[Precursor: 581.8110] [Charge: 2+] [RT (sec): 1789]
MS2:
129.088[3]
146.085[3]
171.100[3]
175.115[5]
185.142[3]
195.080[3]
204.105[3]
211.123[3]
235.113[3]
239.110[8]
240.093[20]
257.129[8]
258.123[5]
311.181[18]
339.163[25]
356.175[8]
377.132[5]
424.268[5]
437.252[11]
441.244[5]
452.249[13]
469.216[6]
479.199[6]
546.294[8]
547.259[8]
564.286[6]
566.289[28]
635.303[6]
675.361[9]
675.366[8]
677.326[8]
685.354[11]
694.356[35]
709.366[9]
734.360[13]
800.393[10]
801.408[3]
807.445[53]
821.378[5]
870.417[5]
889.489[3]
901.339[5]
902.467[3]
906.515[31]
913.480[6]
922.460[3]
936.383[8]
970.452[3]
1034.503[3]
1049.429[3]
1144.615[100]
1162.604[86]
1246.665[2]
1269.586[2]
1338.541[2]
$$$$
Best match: QQVLQEVYR
Posterior probability: 0.99
Mods: none
Formula: C51H83N15O16
Calculated mass: 1161.6142 Da
Share of listed intensity explained: 39%
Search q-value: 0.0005
Measured neutral mass: 1161.607 Da
Order taken from the database: V7-Y8
Ions assigned:
| m/z | ion |
|---|---|
| 807.445 | y6 |
| 694.356 | y5 |
| 906.515 | y7 |
| 566.289 | y4 |
| 339.163 | b3-17 |
| 240.093 | b2-17 |
| 452.249 | b4-17 |
| 437.252 | y3 |
| 709.366 | b6-17 |
| 677.326 | y5-17 |
| 239.110 | b2-18 |
| 257.129 | b2 |
| 175.115 | y1 |
| 889.489 | y7-17 |

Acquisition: The protein sample was treated with trypsin for digestion.